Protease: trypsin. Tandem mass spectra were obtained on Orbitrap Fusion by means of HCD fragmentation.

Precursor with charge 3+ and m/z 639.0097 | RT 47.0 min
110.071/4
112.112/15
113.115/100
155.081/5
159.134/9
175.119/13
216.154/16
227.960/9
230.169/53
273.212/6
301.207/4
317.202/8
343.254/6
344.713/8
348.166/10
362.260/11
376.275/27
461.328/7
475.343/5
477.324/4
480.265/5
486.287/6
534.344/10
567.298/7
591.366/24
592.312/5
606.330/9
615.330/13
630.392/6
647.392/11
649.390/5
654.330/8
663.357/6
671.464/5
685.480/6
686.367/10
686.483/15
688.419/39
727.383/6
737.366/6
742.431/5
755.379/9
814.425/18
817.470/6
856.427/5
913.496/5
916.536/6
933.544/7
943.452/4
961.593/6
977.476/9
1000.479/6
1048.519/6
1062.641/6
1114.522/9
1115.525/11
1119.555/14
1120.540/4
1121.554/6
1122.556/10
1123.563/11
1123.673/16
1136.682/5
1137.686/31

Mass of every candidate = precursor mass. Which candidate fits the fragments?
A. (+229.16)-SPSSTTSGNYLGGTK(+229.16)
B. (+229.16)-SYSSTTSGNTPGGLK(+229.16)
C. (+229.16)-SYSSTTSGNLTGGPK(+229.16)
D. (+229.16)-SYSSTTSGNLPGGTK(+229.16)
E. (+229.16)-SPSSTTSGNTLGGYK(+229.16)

Answer: D
b and y ions that find a matching peak: 6 for A, 10 for B, 12 for C, 15 for D and 3 for E.

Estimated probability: 0.99
Assigned peaks: intact tag 230.169, y5 688.419, y1 376.275, y4 591.366, b9 isotope 1115.525, y3 534.344, b9 1114.522, b5 755.379, b1 317.202, b4 654.330, y5²⁺ 344.713, b3 567.298, b5-H2O 737.366, a5 727.383, b8 1000.479, b2 480.265, b6 856.427, y2 477.324, b7 943.452